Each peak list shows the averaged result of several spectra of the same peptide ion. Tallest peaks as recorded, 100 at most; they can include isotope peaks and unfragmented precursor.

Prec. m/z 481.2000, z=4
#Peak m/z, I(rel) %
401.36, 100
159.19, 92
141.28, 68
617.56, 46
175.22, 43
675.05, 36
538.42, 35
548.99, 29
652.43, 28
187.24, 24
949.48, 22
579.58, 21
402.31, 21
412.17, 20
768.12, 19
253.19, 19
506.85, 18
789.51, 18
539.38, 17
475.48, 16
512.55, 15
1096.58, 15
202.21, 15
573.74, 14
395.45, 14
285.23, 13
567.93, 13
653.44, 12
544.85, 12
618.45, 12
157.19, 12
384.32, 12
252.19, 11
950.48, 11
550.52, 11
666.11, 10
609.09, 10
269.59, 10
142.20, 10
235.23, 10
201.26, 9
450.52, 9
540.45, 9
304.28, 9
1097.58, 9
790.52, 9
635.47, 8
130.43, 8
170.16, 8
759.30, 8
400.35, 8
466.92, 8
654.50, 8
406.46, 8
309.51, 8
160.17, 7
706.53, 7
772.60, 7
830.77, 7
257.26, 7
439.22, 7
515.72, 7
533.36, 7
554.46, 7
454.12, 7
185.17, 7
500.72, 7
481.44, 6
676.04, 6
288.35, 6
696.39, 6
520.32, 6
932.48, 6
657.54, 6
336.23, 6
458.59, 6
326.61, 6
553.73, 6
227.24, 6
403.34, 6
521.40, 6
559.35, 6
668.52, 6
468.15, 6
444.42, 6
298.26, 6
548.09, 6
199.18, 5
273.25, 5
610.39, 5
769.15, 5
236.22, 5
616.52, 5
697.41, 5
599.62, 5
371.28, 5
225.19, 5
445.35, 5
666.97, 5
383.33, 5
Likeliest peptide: GESNWDHFC(+57.02)HNHPER
Conf.: 99%
Not ruled out: none
PTMs: carbamidomethylation on C9
Formula: C81H108N28O26S
Calculated mass: 1920.7710 Da
Intensity explained: 56%
Residues whose order the peaks leave open: G1-E2
Fragment annotation: 401.36: y3, 159.19: immonium W, 617.56: y9^2, 175.22: y1, 675.05: y10^2, 538.42: y4, 548.99: y8^2, 652.43: y5, 187.24: b2, 949.48: y7, 579.58: y13^3, 402.31: y3 iso1, 412.17: y9^3, 768.12: y11^2, 789.51: y6, 539.38: y4 iso1, 475.48: y7^2, 512.55: y11^3, 1096.58: y8, 395.45: y6^2, 653.44: y5 iso1, 157.19: y1-18, 384.32: y3-17, 950.48: y7 iso1, 550.52: y12^3, 201.26: y3^2, 450.52: y10^3, 304.28: y2, 1097.58: y8 iso1, 790.52: y6 iso1, 520.32: y4-18, 383.33: y3-18

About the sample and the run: The sample derives from Zea mays. Tandem mass spectra were obtained by HCD. MS2 resolution: low (0.5 m/z tolerance).